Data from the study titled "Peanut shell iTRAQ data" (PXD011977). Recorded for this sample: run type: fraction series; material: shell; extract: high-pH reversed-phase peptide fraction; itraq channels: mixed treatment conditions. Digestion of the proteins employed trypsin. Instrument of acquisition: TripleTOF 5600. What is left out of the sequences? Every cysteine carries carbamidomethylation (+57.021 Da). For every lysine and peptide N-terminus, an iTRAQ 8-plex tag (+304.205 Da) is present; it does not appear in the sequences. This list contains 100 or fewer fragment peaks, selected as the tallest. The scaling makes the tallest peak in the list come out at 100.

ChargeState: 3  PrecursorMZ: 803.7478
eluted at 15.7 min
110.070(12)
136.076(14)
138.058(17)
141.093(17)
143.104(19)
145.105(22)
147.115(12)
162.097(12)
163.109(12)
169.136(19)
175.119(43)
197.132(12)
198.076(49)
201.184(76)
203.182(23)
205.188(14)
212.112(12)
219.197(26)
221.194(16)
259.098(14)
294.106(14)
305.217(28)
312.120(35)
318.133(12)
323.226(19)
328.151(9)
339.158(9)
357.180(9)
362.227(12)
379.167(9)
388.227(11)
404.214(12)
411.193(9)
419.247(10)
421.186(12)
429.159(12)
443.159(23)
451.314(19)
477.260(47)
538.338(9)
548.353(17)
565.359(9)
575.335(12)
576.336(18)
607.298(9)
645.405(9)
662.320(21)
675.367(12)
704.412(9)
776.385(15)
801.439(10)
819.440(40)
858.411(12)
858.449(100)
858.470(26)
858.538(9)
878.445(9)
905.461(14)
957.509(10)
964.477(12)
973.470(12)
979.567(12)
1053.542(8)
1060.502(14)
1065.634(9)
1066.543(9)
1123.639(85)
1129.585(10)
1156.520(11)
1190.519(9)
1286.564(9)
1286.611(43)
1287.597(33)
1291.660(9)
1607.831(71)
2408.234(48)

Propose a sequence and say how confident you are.
#1 GDVKDPESDPVIQMDR (prob. 0.99)

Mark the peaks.
175.119: y1; 362.227: b1; 421.186: y3; 429.159: internal-DPES; 477.260: b2; 576.336: b3; 662.320: y5; 675.367: b7²⁺; 858.449: y7; 973.470: y8; 1060.502: y9; 1123.639: b5; 1286.611: y11

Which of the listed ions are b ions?
b1, b2, b3, b5 and b7.

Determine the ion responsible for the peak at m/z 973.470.
That's y8 at m/z 973.470, in other words the last 8 residues (DPVIQMDR), charge 1+.